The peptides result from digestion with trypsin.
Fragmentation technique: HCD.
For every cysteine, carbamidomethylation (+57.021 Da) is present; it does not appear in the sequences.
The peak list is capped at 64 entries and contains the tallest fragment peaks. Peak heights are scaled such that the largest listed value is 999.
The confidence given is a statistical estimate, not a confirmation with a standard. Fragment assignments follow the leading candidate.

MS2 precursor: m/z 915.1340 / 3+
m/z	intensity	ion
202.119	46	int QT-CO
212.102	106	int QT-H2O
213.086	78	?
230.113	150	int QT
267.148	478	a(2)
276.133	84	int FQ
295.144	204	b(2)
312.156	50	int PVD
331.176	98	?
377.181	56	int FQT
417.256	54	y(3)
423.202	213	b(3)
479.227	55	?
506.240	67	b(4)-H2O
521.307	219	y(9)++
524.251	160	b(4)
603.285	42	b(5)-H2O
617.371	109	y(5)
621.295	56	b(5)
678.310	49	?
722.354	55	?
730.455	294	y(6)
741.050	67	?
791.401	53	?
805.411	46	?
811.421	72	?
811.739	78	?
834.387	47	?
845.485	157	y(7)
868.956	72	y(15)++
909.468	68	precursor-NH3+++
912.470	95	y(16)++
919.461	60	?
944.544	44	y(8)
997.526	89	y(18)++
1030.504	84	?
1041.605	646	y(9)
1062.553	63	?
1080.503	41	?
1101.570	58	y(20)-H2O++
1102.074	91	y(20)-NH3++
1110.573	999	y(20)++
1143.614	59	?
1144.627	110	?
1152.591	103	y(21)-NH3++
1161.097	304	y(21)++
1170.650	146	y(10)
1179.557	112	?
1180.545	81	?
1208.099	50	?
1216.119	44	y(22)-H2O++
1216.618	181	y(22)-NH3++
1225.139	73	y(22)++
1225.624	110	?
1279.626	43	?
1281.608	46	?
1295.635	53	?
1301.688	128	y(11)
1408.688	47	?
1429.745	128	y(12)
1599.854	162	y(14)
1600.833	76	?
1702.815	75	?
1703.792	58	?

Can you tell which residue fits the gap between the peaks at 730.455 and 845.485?
Peak-to-peak difference 115.030; matches aspartate (D), residue mass 115.027.

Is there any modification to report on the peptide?
None.

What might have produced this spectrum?
FFQTPEGLSHGIQMEPVDLTVNKR (0.99)

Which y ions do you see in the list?
y3, y5, y6, y7, y8, y9, y10, y11, y12, y14, y15, y16, y18, y20, y21 and y22.

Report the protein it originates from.
Krueppel-like factor 3 (KLF3, P57682), residues 46 to 69.